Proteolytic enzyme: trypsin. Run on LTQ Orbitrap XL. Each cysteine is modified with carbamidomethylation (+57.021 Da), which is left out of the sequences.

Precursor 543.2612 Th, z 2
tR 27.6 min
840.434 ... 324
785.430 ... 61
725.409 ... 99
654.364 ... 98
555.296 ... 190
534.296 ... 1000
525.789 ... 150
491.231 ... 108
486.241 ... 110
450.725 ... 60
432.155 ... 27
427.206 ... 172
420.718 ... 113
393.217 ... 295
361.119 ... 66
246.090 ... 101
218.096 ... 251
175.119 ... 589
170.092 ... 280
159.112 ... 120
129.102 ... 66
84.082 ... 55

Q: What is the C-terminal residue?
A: Arginine [R].

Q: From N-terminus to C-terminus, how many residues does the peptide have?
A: Residues: 9.

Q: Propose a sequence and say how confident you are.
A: NMDAVKHDR [very high]

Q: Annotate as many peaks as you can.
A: 84.082 [imm K-17], 175.119 [y1], 218.096 [a2], 246.090 [b2], 361.119 [b3], 420.718 [y7(2+)], 427.206 [y3], 432.155 [b4], 486.241 [y8(2+)], 555.296 [y4], 654.364 [y5], 725.409 [y6], 840.434 [y7]